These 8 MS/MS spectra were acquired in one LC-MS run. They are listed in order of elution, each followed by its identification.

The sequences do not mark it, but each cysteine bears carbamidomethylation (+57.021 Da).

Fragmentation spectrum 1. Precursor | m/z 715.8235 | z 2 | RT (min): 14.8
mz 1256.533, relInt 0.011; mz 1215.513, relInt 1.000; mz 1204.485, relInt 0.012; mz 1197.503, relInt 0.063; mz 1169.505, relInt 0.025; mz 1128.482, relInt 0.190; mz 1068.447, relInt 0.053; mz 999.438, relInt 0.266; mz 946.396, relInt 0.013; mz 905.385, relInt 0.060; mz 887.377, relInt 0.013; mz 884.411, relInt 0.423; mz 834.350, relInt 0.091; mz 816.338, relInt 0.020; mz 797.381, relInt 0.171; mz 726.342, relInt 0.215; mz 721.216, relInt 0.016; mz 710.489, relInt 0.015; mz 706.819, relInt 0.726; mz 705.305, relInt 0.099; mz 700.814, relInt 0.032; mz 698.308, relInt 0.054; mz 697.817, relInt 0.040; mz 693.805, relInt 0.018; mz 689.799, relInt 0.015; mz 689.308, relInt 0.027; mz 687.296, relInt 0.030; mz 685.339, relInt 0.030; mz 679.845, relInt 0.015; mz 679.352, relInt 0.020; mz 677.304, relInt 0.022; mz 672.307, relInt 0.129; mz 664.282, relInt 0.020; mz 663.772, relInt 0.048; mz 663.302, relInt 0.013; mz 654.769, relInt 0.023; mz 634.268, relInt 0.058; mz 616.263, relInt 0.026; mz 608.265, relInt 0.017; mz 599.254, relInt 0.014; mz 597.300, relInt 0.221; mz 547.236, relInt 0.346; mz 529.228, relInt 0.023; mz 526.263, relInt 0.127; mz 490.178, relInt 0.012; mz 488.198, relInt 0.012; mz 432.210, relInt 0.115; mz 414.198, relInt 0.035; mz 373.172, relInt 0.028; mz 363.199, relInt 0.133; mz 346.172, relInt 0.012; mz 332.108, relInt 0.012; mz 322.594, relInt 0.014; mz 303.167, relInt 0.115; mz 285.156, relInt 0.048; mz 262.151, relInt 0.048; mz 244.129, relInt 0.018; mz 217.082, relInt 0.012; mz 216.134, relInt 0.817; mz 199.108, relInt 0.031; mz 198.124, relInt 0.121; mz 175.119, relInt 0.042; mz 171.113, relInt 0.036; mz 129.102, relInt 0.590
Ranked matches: {"SKSEDSAEAYTSR": 0.99}
Ion assignments: 175.12 is y(1), 262.15 is y(2), 363.20 is y(3), 526.26 is y(4), 597.30 is y(5), 726.34 is y(6), 797.38 is y(7), 884.41 is y(8), 999.44 is y(9), 1128.48 is y(10), 1215.51 is y(11), 608.27 is y(11)(2+), 672.31 is y(12)(2+), 216.13 is b(2), 303.17 is b(3), 432.21 is b(4), 547.24 is b(5), 634.27 is b(6), 705.31 is b(7), 834.35 is b(8), 905.39 is b(9), 1068.45 is b(10), 1169.51 is b(11), 1256.53 is b(12), 346.17 is y(3)-NH3, 1197.50 is y(11)-H2O, 599.25 is y(11)-H2O(2+), 663.30 is y(12)-H2O(2+), 198.12 is b(2)-H2O, 199.11 is b(2)-NH3, 285.16 is b(3)-H2O, 414.20 is b(4)-H2O, 529.23 is b(5)-H2O, 616.26 is b(6)-H2O, 687.30 is b(7)-H2O, 816.34 is b(8)-H2O, 887.38 is b(9)-H2O, 706.82 is p-H2O(2+), 217.08 is int SE, 332.11 is int SED

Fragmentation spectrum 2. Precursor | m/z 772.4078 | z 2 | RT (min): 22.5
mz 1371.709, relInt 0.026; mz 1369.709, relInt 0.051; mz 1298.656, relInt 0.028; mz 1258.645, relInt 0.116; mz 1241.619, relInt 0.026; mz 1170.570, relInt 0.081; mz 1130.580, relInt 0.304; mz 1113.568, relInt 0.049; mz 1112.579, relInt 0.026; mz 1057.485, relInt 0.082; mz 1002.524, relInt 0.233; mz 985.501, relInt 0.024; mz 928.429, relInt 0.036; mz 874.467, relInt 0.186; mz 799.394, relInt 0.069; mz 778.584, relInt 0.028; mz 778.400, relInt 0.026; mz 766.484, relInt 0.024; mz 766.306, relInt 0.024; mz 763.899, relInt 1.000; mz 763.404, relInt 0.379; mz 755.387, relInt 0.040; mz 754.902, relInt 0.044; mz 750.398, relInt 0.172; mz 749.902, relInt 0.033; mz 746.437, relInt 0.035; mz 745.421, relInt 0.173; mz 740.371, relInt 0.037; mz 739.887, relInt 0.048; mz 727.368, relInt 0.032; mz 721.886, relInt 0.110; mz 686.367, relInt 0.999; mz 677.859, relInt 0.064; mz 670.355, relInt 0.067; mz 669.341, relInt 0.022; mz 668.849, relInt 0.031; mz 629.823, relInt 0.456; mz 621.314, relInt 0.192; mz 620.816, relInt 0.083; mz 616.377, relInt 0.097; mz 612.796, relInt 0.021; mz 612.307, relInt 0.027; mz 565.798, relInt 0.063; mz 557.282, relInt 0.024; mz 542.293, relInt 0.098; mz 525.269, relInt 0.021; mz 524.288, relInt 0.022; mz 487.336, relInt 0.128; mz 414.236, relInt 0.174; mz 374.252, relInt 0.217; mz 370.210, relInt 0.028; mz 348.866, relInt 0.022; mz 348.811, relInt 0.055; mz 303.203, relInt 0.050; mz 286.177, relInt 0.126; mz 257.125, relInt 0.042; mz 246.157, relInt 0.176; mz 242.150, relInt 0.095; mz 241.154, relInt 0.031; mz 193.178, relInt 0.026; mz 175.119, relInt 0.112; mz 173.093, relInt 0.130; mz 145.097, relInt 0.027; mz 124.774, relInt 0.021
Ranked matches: {"TALQQQEEEIKAR": 0.99}
Ion assignments: 175.12 is y(1), 246.16 is y(2), 374.25 is y(3), 487.34 is y(4), 616.38 is y(5), 745.42 is y(6), 874.47 is y(7), 1002.52 is y(8), 1130.58 is y(9), 565.80 is y(9)(2+), 1258.65 is y(10), 629.82 is y(10)(2+), 1371.71 is y(11), 686.37 is y(11)(2+), 721.89 is y(12)(2+), 173.09 is b(2), 286.18 is b(3), 414.24 is b(4), 542.29 is b(5), 670.36 is b(6), 799.39 is b(7), 928.43 is b(8), 1057.49 is b(9), 1170.57 is b(10), 1298.66 is b(11), 1369.71 is b(12), 985.50 is y(8)-NH3, 1112.58 is y(9)-H2O, 1113.57 is y(9)-NH3, 557.28 is y(9)-NH3(2+), 1241.62 is y(10)-NH3, 620.82 is y(10)-H2O(2+), 621.31 is y(10)-NH3(2+), 677.86 is y(11)-NH3(2+), 524.29 is b(5)-H2O, 525.27 is b(5)-NH3, 145.10 is a(2), 763.40 is p-H2O(2+), 763.90 is p-NH3(2+), 242.15 is int LQ, 257.13 is int QQ, 370.21 is int LQQ

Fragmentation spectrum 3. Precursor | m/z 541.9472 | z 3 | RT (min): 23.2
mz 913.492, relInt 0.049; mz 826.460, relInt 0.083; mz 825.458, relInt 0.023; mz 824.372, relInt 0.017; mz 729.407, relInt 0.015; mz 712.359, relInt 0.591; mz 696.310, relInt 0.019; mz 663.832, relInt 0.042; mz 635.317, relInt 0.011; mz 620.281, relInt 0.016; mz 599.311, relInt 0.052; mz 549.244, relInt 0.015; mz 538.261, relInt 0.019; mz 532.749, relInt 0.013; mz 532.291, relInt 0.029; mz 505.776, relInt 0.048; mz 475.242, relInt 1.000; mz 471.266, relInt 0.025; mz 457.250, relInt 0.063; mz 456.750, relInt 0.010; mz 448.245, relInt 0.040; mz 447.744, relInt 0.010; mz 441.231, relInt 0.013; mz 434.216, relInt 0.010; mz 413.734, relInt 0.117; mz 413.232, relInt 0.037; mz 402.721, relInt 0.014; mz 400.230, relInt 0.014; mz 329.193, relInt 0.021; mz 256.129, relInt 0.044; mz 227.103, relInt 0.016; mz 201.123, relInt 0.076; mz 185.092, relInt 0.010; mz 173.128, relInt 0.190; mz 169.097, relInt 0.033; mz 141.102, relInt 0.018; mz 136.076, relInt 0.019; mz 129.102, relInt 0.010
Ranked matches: {"SLPELAQHKADMQR": 0.90}
Ion assignments: 434.22 is y(3), 549.24 is y(4), 620.28 is y(5), 599.31 is y(10)(2+), 663.83 is y(11)(2+), 712.36 is y(12)(2+), 475.24 is y(12)(3+), 201.12 is b(2), 173.13 is a(2)

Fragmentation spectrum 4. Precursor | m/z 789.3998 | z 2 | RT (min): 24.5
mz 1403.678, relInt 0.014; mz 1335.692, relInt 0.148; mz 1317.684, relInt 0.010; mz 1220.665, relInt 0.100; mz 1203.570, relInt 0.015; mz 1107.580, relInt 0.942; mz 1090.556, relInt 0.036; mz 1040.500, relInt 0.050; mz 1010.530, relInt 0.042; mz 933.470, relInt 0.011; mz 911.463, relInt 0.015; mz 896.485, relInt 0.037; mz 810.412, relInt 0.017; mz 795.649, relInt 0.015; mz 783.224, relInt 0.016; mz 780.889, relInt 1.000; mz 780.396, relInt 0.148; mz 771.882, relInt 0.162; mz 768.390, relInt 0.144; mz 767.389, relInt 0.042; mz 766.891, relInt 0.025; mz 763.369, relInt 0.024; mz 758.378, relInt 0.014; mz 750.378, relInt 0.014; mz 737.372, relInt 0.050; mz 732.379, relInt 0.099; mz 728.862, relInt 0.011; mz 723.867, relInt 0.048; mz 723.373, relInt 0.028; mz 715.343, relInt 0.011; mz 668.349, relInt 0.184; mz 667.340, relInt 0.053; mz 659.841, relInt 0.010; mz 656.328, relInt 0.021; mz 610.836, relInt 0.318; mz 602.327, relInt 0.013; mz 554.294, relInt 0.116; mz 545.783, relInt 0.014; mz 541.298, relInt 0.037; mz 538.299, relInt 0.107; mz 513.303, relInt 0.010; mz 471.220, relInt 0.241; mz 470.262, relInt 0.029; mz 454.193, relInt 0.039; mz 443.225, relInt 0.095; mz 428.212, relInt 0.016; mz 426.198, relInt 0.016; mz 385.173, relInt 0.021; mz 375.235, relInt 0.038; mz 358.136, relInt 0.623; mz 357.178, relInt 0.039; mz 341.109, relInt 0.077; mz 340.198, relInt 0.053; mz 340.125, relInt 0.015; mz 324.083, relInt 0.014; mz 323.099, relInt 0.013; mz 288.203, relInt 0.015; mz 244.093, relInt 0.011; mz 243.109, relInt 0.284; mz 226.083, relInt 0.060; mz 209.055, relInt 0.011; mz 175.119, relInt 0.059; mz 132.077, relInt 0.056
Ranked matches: {"NQDLPNKTEYSLR": 0.99}
Ion assignments: 175.12 is y(1), 288.20 is y(2), 375.24 is y(3), 538.30 is y(4), 667.34 is y(5), 768.39 is y(6), 896.49 is y(7), 1010.53 is y(8), 1107.58 is y(9), 554.29 is y(9)(2+), 1220.67 is y(10), 610.84 is y(10)(2+), 1335.69 is y(11), 668.35 is y(11)(2+), 732.38 is y(12)(2+), 243.11 is b(2), 358.14 is b(3), 471.22 is b(4), 810.41 is b(7), 911.46 is b(8), 1040.50 is b(9), 1203.57 is b(10), 1403.68 is b(12), 750.38 is y(6)-H2O, 1090.56 is y(9)-NH3, 545.78 is y(9)-NH3(2+), 602.33 is y(10)-NH3(2+), 1317.68 is y(11)-H2O, 659.84 is y(11)-NH3(2+), 723.37 is y(12)-H2O(2+), 723.87 is y(12)-NH3(2+), 226.08 is b(2)-NH3, 340.13 is b(3)-H2O, 341.11 is b(3)-NH3, 454.19 is b(4)-NH3, 443.23 is a(4), 780.40 is p-H2O(2+), 780.89 is p-NH3(2+), 244.09 is int QD, 340.20 is int PNK, 357.18 is int QDL

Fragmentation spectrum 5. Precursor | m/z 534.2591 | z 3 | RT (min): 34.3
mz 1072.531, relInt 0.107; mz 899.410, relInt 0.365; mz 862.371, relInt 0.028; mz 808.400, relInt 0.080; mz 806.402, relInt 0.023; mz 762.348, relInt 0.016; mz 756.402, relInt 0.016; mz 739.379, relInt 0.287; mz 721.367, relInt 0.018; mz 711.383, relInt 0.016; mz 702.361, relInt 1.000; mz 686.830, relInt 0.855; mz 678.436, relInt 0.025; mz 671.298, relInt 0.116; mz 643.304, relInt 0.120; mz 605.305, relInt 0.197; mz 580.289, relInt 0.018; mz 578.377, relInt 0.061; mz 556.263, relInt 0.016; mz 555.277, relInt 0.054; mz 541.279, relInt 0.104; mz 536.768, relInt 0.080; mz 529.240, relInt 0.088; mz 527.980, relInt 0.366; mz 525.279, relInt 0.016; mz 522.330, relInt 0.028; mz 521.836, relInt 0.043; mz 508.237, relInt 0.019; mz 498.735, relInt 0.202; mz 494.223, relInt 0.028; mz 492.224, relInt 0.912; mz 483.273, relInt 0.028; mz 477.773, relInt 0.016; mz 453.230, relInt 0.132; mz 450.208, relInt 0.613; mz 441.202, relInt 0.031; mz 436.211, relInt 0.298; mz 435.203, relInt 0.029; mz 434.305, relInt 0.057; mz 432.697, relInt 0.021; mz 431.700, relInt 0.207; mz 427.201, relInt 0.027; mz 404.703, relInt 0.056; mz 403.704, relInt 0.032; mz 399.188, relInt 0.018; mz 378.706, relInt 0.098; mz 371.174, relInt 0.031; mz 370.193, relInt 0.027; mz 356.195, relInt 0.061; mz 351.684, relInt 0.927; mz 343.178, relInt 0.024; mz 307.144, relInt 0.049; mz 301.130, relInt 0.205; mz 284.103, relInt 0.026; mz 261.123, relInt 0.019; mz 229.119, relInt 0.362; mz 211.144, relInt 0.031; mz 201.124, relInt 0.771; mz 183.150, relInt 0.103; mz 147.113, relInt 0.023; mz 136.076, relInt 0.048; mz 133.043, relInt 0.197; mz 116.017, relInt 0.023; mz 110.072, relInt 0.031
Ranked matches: {"DLYHPICPLGQCK": 0.99}
Ion assignments: 147.11 is y(1), 307.14 is y(2), 435.20 is y(3), 492.22 is y(4), 605.31 is y(5), 702.36 is y(6), 351.68 is y(6)(2+), 431.70 is y(7)(2+), 1072.53 is y(9), 536.77 is y(9)(2+), 686.83 is y(11)(2+), 229.12 is b(2), 529.24 is b(4), 739.38 is b(6), 370.19 is b(6)(2+), 899.41 is b(7), 450.21 is b(7)(2+), 498.74 is b(8)(2+), 555.28 is b(9)(2+), 721.37 is b(6)-H2O, 441.20 is b(7)-H2O(2+), 201.12 is a(2), 711.38 is a(6), 183.15 is int PI-CO, 211.14 is int PI, 301.13 is int YH, 371.17 is int PIC, 508.24 is int HPIC, 110.07 is H immonium, 133.04 is C(cam) immonium, 136.08 is Y immonium

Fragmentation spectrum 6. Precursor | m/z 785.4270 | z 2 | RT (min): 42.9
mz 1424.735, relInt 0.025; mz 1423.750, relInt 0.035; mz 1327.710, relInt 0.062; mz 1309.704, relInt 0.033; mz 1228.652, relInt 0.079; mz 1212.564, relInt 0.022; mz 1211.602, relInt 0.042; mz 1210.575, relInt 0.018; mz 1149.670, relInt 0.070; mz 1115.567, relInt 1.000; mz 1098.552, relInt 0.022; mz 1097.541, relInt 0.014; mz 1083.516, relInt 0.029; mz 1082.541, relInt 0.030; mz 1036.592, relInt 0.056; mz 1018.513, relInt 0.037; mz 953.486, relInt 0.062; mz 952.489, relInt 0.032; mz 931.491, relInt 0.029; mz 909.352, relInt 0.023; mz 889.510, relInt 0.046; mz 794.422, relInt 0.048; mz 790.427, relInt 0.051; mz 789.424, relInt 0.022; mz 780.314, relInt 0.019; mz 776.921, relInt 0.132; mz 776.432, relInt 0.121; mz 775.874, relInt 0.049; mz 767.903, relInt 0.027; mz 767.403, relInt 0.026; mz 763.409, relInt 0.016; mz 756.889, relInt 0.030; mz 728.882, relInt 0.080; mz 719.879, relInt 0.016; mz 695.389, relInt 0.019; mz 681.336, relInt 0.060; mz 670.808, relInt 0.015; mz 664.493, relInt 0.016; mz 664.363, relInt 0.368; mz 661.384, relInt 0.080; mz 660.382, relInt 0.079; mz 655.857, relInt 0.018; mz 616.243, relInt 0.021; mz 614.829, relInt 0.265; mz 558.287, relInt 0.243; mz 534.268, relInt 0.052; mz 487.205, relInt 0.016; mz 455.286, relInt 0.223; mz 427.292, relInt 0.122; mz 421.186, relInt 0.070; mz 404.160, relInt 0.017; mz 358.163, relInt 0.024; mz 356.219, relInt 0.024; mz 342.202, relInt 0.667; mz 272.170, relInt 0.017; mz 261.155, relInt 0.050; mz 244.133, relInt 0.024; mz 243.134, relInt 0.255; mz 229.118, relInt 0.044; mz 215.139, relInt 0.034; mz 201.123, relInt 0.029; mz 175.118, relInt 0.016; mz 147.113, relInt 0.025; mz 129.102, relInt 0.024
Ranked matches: {"IEVLPSHLFLCNK": 0.99}
Ion assignments: 147.11 is y(1), 261.16 is y(2), 421.19 is y(3), 534.27 is y(4), 681.34 is y(5), 794.42 is y(6), 931.49 is y(7), 1018.51 is y(8), 1115.57 is y(9), 558.29 is y(9)(2+), 1228.65 is y(10), 614.83 is y(10)(2+), 1327.71 is y(11), 664.36 is y(11)(2+), 728.88 is y(12)(2+), 243.13 is b(2), 342.20 is b(3), 455.29 is b(4), 776.43 is b(7), 889.51 is b(8), 1036.59 is b(9), 1149.67 is b(10), 1309.70 is b(11), 1423.75 is b(12), 129.10 is y(1)-H2O, 404.16 is y(3)-NH3, 655.86 is y(11)-NH3(2+), 719.88 is y(12)-H2O(2+), 215.14 is a(2), 427.29 is a(4), 776.92 is p-NH3(2+), 201.12 is int EV-CO, 229.12 is int EV, 695.39 is int PSHLFL

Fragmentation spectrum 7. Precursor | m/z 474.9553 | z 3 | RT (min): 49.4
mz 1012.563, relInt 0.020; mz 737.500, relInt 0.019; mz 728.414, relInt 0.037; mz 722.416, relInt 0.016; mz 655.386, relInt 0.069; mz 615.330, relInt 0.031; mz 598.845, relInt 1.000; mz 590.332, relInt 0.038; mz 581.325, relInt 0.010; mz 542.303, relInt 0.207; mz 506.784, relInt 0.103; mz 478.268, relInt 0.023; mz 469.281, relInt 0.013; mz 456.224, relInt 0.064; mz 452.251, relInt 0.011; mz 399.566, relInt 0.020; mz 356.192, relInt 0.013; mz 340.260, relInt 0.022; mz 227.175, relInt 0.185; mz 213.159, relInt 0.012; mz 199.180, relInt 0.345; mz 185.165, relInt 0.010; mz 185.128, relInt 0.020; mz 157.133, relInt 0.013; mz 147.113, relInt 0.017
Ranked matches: {"LILAGNIIHSLMK": 0.99}
Ion assignments: 147.11 is y(1), 478.27 is y(4), 615.33 is y(5), 728.41 is y(6), 1012.56 is y(9), 506.78 is y(9)(2+), 542.30 is y(10)(2+), 598.85 is y(11)(2+), 399.57 is y(11)(3+), 655.39 is y(12)(2+), 227.18 is b(2), 340.26 is b(3), 356.19 is y(6)-NH3(2+), 590.33 is y(11)-NH3(2+), 199.18 is a(2), 469.28 is p-NH3(3+), 157.13 is int LA-CO, 185.13 is int LA

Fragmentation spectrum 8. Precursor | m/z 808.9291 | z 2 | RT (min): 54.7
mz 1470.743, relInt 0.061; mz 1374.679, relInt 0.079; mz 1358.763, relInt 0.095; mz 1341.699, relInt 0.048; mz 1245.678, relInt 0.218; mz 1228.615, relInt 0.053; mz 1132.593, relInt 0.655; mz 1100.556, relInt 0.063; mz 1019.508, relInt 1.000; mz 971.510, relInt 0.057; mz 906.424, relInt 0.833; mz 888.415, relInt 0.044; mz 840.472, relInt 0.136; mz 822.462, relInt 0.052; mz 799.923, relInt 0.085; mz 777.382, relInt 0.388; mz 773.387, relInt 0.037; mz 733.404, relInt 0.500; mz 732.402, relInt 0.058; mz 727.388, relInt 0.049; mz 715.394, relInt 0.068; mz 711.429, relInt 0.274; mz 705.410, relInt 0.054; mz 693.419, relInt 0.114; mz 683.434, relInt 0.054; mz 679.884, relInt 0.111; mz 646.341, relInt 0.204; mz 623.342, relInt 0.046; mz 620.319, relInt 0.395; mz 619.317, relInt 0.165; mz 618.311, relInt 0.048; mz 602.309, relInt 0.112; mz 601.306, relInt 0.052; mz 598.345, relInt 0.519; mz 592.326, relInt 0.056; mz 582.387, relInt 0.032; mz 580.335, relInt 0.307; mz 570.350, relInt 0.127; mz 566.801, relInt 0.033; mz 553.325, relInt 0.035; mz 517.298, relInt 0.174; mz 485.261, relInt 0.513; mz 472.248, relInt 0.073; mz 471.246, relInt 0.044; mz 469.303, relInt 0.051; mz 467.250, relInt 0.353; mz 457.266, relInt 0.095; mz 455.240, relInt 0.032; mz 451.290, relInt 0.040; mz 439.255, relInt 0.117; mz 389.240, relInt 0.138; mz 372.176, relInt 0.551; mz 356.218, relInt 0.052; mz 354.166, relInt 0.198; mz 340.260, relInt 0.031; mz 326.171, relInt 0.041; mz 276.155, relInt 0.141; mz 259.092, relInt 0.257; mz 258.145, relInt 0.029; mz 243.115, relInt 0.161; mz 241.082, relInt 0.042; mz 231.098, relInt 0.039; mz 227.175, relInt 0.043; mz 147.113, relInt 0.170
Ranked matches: {"EELLLLEMEQLEK": 0.99}
Ion assignments: 147.11 is y(1), 276.16 is y(2), 389.24 is y(3), 517.30 is y(4), 646.34 is y(5), 777.38 is y(6), 906.42 is y(7), 1019.51 is y(8), 1132.59 is y(9), 566.80 is y(9)(2+), 1245.68 is y(10), 623.34 is y(10)(2+), 1358.76 is y(11), 679.88 is y(11)(2+), 259.09 is b(2), 372.18 is b(3), 485.26 is b(4), 598.35 is b(5), 711.43 is b(6), 840.47 is b(7), 971.51 is b(8), 1100.56 is b(9), 1228.62 is b(10), 1341.70 is b(11), 1470.74 is b(12), 258.15 is y(2)-H2O, 888.42 is y(7)-H2O, 241.08 is b(2)-H2O, 354.17 is b(3)-H2O, 467.25 is b(4)-H2O, 580.34 is b(5)-H2O, 693.42 is b(6)-H2O, 822.46 is b(7)-H2O, 231.10 is a(2), 457.27 is a(4), 570.35 is a(5), 683.43 is a(6), 799.92 is p-H2O(2+), 227.18 is int LL, 340.26 is int LLL, 356.22 is int ELL, 469.30 is int ELLL

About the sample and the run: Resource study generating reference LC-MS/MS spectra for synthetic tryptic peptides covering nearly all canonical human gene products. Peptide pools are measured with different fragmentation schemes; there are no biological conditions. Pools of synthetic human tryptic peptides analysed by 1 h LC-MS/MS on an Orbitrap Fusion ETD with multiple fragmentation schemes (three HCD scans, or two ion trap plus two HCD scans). The sample: run type: standard. The method of fragmentation was HCD. Material: synthetic peptides.